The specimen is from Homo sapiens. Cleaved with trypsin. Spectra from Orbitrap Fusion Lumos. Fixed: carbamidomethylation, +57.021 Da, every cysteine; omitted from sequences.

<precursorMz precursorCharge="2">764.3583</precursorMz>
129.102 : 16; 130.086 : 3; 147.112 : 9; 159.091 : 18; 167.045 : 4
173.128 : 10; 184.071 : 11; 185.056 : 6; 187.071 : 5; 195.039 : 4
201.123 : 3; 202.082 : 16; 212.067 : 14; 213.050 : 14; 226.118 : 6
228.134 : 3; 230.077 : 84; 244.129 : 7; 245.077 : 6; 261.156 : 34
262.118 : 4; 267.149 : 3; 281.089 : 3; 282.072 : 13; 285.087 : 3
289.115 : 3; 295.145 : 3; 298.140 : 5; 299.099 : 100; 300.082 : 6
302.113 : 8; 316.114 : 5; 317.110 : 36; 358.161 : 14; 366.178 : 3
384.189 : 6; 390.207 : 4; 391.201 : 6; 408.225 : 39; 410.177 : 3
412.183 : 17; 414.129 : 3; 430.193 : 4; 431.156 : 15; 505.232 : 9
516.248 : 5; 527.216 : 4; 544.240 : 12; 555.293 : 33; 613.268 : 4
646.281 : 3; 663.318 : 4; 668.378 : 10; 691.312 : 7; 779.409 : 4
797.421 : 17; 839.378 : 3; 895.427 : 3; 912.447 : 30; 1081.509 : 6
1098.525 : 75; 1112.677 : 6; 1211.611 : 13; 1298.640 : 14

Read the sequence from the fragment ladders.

The 2+ precursor ion, m/z 764.3583, has neutral mass 1526.702 Da.

y ions in order from the C-terminus, measured from water plus a proton (19.018):
y1 147.112: +128.094 = K
y2 261.156: +114.044 = N
y3 408.225: +147.069 = F
y4 555.293: +147.068 = F
y5 668.378: +113.085 = L/I
y6 797.421: +129.043 = E
y7 912.447: +115.026 = D
y8 1098.525: +186.078 = W
y9 1211.611: +113.086 = L/I
y10 1298.640: +87.029 = S
Step from the last y ion to MH+: 229.07 = a gap that fits D + N (order open)

b ladder (N-terminus first), start = proton (1.007):
b2 230.077: +229.070 = a gap that fits D + N (order open)
b3 317.110: +87.033 = S
b4 430.193: +113.083 = L/I

Sequence with mass gaps: [gap 229.070]SLWDELFFNK. I and L are not distinguished.

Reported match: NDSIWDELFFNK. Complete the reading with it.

229.070 = ND (calculated 229.070)
The whole peptide comes to 1526.704 Da, against 1526.702 measured.

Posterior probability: 99%
Ion assignments:
- y1, 147.112
- y2, 261.156
- y3, 408.225
- y4, 555.293
- y5, 668.378
- y6, 797.421
- y7, 912.447
- y8, 1098.525
- y9, 1211.611
- y10, 1298.640
- b2, 230.077
- b3, 317.110
- b4, 430.193
- y1-H2O, 129.102
- y1-NH3, 130.086
- y2-NH3, 244.129
- y3-NH3, 391.201
- y6-H2O, 779.409
- y6-H2O++, 390.207
- y7-NH3, 895.427
- y8-NH3, 1081.509
- b2-H2O, 212.067
- b2-NH3, 213.050
- b3-H2O, 299.099
- b3-NH3, 300.082
- b4-H2O, 412.183
- a2, 202.082
- a3, 289.115
- int SI-CO, 173.128
- int SI, 201.123
- int DE, 245.077
- int FN, 262.118
- int FF-CO, 267.149
- int FF, 295.145
- int WD, 302.113
- int DEL, 358.161
- int WDE, 431.156
- int DELF, 505.232
- int IWDE, 544.240
- immonium W, 159.091